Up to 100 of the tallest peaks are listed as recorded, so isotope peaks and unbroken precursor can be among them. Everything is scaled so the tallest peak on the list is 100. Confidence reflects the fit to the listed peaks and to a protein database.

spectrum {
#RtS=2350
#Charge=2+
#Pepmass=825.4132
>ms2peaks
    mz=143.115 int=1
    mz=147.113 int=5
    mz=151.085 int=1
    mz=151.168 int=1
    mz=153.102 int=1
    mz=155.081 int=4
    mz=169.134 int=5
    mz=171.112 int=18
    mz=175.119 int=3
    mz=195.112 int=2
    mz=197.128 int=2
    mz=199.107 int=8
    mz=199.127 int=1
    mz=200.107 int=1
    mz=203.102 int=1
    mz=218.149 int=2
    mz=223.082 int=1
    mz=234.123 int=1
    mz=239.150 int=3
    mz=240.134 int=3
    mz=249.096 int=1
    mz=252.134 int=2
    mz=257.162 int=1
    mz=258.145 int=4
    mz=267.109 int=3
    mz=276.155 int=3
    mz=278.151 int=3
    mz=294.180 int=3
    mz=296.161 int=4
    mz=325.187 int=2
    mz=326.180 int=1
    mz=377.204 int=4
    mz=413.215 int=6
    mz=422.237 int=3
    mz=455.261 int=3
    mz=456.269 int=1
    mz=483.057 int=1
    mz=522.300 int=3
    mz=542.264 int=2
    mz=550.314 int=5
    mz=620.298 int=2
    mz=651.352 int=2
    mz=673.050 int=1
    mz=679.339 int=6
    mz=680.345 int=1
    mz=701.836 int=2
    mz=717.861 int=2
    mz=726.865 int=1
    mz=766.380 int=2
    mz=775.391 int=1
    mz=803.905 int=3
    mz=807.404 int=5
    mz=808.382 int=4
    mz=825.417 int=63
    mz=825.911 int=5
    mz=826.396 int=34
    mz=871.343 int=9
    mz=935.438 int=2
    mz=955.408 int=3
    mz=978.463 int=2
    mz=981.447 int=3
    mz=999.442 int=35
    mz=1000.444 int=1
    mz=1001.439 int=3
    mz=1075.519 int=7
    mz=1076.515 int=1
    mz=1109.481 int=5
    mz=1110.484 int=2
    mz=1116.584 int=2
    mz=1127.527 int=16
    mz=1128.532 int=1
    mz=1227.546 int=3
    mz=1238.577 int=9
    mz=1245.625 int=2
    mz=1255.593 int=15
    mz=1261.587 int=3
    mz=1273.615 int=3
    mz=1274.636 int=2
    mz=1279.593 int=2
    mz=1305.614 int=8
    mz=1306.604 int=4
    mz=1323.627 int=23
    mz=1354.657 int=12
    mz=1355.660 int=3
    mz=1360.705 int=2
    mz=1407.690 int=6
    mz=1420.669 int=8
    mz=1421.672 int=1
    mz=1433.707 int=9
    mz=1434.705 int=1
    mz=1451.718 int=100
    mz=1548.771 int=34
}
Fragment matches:
mz,ion
147.113,y1
169.134,int(PV-CO)
171.112,a2
195.112,int(PP)
197.128,int(PV)
199.107,b2
257.162,int(QK)
258.145,y2-H2O
276.155,y2
278.151,b3-H2O
294.180,int(PPV)
296.161,b3
325.187,int(PVQ)
377.204,y3
422.237,int(PPVQ)
766.380,y13-NH3++
825.417,p++
825.911,p++ isotope
999.442,y8
1000.444,y8 isotope
1127.527,y9
1128.532,y9 isotope
1238.577,y10-NH3
1245.625,a11
1255.593,y10
1273.615,b11
1354.657,y11
1355.660,y11 isotope
1433.707,y12-H2O
1434.705,y12-H2O isotope
1451.718,y12
1548.771,y13
Proposed sequence: TPPVQKPC(cam)TLETEK + a sodium ion in place of a proton (+21.982 Da) (site open) - high
Protein match: Uncharacterized protein (g.13461, A0A1B6FSX0); Protein positions: 38-51

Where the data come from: Conditions of this sample: organism: Cuerna striata; material: spermatostyles (pooled from several males); extract: SDS-PAGE gel slice, in-gel tryptic digest; fraction: gel slice 3. Protease used: trypsin. Instrument of acquisition: Orbitrap Fusion Lumos.